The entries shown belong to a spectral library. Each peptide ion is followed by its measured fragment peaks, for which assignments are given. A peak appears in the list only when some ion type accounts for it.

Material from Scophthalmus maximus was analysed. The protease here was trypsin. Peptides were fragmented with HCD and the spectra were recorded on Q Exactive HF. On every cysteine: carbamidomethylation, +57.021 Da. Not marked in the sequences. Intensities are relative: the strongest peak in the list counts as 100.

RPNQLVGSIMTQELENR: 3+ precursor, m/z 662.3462
{175.119, 30.1} y1;
{289.162, 22.8} y2;
{417.733, 27.1} b8-H2O²⁺;
{418.202, 27.0} y3;
{426.739, 21.7} b8²⁺;
{531.291, 40.5} y4;
{609.349, 26.7} b5;
{654.346, 30.7} b12-H2O²⁺;
{660.330, 58.6} y5;
{708.410, 37.0} b6;
{765.429, 18.3} b7;
{771.376, 30.5} y6-NH3;
{788.391, 58.8} y6;
{834.461, 53.1} b8-H2O;
{852.462, 82.9} b8;
{889.436, 100.0} y7;
{965.555, 85.4} b9;
{1020.480, 51.9} y8;
{1096.592, 34.1} b10
ID confidence: 99%

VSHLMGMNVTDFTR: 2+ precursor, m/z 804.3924
{110.071, 53.0} Imm-H;
{120.081, 62.1} Imm-F;
{175.119, 24.0} y1;
{223.155, 8.2} int. HL-CO;
{225.098, 9.1} int. SH;
{251.150, 17.0} int. HL;
{306.157, 26.4} b3-H2O;
{324.167, 65.4} b3;
{338.183, 10.0} int. SHL;
{409.257, 11.5} a4;
{423.236, 15.3} y3;
{437.251, 38.9} b4;
{568.290, 16.9} b5;
{625.316, 6.9} b6;
{639.311, 8.7} y5;
{711.337, 37.1} y12²⁺;
{754.853, 11.6} y13²⁺;
{795.386, 8.2} prec-H2O²⁺;
{795.869, 6.6} prec-NH3²⁺;
{852.421, 18.2} y7;
{983.461, 10.6} y8;
{1040.483, 69.8} y9;
{1171.524, 100.0} y10;
{1284.609, 49.5} y11
ID confidence: 90%

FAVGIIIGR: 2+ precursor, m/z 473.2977
{112.087, 1.0} Imm-R-NH3;
{120.081, 67.8} Imm-F;
{129.102, 2.4} int. VG-CO;
{143.118, 5.5} int. AV-CO;
{157.097, 1.6} int. VG;
{158.093, 1.1} y1-NH3;
{171.113, 2.5} int. AV;
{175.119, 6.1} y1;
{191.118, 46.8} a2;
{199.181, 3.5} int. II-CO;
{215.114, 1.5} y2-NH3;
{219.113, 62.8} b2;
{227.176, 1.9} int. II;
{228.135, 1.8} int. AVG;
{232.140, 6.2} y2;
{270.182, 3.6} int. VGI;
{284.197, 3.2} int. GII;
{318.182, 3.6} b3;
{328.199, 2.6} y3-NH3;
{341.221, 1.2} int. AVGI;
{345.224, 13.0} y3;
{347.208, 1.6} a4;
{364.246, 1.9} y7²⁺;
{375.206, 4.6} b4;
{383.264, 1.9} int. VGII;
{397.283, 2.0} int. GIII;
{441.283, 1.1} y4-NH3;
{458.308, 35.9} y4;
{460.293, 3.3} a5;
{464.293, 1.4} prec-H2O²⁺;
{488.286, 1.1} b5;
{571.392, 13.5} y5;
{628.413, 100.0} y6;
{727.481, 68.3} y7;
{798.519, 19.2} y8
ID confidence: 99%

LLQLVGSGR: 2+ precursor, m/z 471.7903
{158.092, 8.5} y1-NH3;
{175.119, 35.4} y1;
{199.180, 82.8} a2;
{227.175, 33.5} b2;
{349.701, 57.3} y7-H2O²⁺;
{355.235, 40.4} b3;
{376.193, 79.7} y4;
{475.263, 65.3} y5;
{588.346, 83.2} y6;
{699.381, 17.5} y7-NH3;
{716.406, 100.0} y7;
{829.485, 8.9} y8
ID confidence: 99%

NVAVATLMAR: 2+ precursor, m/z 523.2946
{175.119, 31.5} y1;
{186.124, 100.0} a2;
{214.119, 57.4} b2;
{285.156, 26.7} b3;
{591.325, 22.2} y5;
{662.369, 54.2} y6;
{761.435, 36.9} y7;
{832.472, 100.0} y8
ID confidence: 99%